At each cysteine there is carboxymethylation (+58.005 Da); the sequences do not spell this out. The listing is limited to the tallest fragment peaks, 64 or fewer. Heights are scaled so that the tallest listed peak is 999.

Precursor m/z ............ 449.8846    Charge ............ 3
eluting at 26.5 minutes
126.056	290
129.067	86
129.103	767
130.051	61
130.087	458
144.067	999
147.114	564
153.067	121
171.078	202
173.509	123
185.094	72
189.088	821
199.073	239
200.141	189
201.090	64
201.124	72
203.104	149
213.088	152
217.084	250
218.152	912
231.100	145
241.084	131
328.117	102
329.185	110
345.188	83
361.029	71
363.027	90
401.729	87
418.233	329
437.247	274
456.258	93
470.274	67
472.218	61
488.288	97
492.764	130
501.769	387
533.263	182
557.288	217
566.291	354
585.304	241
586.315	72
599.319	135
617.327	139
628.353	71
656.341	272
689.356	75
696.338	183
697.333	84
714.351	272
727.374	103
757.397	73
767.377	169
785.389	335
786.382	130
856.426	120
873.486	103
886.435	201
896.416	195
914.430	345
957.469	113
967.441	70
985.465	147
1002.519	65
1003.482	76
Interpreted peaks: 147.114 -> y1 +K, 218.152 -> y2 +A, 418.233 -> y4 +AE, 533.263 -> y5 +D, 345.188 -> y6++ +R, 401.729 -> y7++ +L, 873.486 -> y8 +A, 437.247 -> y8++, 501.769 -> y9++ +E, 566.291 -> y10++ +E, 217.084 -> b2 +DT, 129.103 -> y1-H2O, 130.087 -> y1-NH3, 200.141 -> y2-H2O, 201.124 -> y2-NH3, 329.185 -> y3-H2O, 492.764 -> y9-H2O++, 557.288 -> y10-H2O++, 199.073 -> b2-H2O, 328.117 -> b3-H2O, 189.088 -> a2, 201.090 -> internal EA, 203.104 -> internal TE-CO, 213.088 -> internal TE-H2O, 231.100 -> internal TE, 456.258 -> internal ALRD, 470.274 -> internal EALR, 472.218 -> internal RDAE
Best candidate: DTEEALRDAEAK
Certainty: secure, 99%
PTMs: none
Bonds covered: 9 of 11
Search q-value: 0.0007
Organism: Mytilus edulis
Order taken from the database: D1-T2, A9-E10

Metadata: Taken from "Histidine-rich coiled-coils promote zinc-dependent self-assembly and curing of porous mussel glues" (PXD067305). Species sampled: Mytilus edulis. The proteins were cleaved with trypsin. The data come from Orbitrap Fusion.